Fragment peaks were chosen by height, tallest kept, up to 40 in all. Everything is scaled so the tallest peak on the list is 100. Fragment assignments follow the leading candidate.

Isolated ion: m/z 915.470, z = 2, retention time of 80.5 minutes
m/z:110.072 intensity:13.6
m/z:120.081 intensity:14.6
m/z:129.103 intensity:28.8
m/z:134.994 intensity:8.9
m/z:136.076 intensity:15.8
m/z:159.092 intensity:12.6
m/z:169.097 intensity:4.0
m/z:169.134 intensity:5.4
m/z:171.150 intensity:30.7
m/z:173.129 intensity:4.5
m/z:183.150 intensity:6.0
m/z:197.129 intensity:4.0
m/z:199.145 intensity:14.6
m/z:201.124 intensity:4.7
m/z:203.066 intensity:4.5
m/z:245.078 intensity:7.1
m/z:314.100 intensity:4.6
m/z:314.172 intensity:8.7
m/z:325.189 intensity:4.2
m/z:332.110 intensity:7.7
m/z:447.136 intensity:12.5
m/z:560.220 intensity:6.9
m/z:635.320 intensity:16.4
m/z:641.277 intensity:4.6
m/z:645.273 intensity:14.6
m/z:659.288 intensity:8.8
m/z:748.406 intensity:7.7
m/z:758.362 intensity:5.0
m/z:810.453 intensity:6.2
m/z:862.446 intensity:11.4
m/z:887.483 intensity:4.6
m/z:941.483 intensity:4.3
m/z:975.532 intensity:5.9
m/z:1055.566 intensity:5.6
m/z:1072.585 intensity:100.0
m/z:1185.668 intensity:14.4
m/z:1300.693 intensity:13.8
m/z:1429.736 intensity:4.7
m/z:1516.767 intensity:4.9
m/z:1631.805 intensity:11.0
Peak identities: a2 = 171.15, internal-IS-CO = 173.13, b2 = 199.15, internal-IS = 201.12, internal-DS = 203.07, internal-ED = 245.08, internal-DSE-H2O = 314.10, b3 = 314.17, internal-PLN = 325.19, internal-DSE = 332.11, internal-DSED = 447.14, y5 = 635.32, b6 = 645.27, y6 = 748.41, b7 = 758.36, y7 = 862.45, y8 = 975.53, y9-NH3 = 1055.57, y9 = 1072.59, y10 = 1185.67, y11 = 1300.69, y12 = 1429.74, y13 = 1516.77, y14 = 1631.81
Candidates, best first:
1. VVDSEDLPLNISREML (0.99)
Modified residues: none; Elemental formula: C78H132N20O28S; Theoretical neutral mass: 1828.9241 Da; Intensity explained: 68%; Bond coverage: 10 of 15; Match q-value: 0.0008; Neutral mass: 1828.925 Da; Residues the ladder does not order: S12-L16

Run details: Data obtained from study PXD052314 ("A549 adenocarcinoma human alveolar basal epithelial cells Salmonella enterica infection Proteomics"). Species in the dataset: Escherichia coli and Homo sapiens. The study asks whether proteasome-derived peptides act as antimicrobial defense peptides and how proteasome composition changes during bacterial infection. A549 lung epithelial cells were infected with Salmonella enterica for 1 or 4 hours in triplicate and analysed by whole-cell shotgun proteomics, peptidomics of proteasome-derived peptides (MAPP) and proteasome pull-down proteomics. Recorded for this sample: strain: A549; material: cells. Proteolytic digestion was not part of the sample preparation. MS/MS on Orbitrap Exploris 480, fragmentation by HCD.